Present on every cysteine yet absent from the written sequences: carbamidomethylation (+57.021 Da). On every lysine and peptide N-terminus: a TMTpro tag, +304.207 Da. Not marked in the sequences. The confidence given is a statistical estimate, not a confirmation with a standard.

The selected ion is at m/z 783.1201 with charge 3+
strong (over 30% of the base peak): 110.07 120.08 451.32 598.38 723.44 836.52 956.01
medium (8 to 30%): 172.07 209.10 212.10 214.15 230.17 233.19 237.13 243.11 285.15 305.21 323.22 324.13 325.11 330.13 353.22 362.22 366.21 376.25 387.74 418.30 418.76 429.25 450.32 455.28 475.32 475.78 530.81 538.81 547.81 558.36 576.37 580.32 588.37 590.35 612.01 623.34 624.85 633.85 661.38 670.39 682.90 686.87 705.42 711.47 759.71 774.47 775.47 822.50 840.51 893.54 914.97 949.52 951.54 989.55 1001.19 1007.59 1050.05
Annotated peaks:
y1 451.32
y2 598.38
y3 711.47
y4 840.51
b1 376.25
b2 475.32
b3 576.37
b4 723.44
b5 836.52
b6 893.54
b7 1007.59
y4-18 822.50
y5-17 951.54
y5-18(2+) 475.78
b3-18 558.36
b4-18 705.42
int GN 172.07
int IGN 285.15
imm. F 120.08
intact tag 305.21
Assignment: AVTFIGNSTAIQELFK [secure]
Modifications: only the fixed ones
Elemental formula: C96[13C]14H177N21[15N]4O30
Calculated monoisotopic mass: 2346.3444 Da
Precursor mass error: -2.5 ppm
Intensity explained: 48%
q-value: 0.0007
Organism: Homo sapiens
Observed mass: 2346.338 Da
Termini: one end was not made by the enzyme
Residues whose order the peaks leave open: S8-Q12

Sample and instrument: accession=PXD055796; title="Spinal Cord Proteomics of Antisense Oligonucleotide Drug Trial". The sample was sourced from Homo sapiens. Cleaved with trypsin. Setup: Orbitrap Astral, HCD.